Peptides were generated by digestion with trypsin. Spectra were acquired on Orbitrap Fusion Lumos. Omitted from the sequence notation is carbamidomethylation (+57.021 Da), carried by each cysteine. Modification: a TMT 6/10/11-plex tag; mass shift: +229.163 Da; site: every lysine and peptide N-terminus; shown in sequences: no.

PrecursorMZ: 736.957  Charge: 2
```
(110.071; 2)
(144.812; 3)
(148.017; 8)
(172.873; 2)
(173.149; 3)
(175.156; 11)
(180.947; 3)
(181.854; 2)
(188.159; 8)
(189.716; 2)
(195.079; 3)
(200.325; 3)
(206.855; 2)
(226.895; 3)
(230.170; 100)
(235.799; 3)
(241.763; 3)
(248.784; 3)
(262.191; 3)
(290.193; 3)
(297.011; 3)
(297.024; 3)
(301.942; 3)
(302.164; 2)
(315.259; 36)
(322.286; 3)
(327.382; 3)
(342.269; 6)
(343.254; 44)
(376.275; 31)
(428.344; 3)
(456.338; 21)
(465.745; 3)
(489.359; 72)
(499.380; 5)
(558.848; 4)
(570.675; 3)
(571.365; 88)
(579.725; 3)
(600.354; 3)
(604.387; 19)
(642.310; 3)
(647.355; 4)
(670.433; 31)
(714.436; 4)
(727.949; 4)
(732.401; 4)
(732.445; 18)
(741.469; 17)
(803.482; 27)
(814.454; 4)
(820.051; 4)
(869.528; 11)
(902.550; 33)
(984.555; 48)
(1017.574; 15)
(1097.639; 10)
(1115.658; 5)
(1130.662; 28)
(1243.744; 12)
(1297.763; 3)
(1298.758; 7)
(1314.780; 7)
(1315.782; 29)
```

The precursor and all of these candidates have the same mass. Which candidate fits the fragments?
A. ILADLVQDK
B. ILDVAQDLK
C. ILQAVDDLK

Candidate B.

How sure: 0.99
Fragment annotation:
cleaved tag: 230.170
b3: 571.365
y2: 489.359
b7: 984.555
b1: 343.254
a1: 315.259
y6: 902.550
b4: 670.433
y1: 376.275
y8: 1130.662
y5: 803.482
b2: 456.338
y3: 604.387
y4: 732.445
b5: 741.469
y7: 1017.574
b6: 869.528
b8: 1097.639
precursor-H2O^2: 727.949
y4-H2O: 714.436
a2: 428.344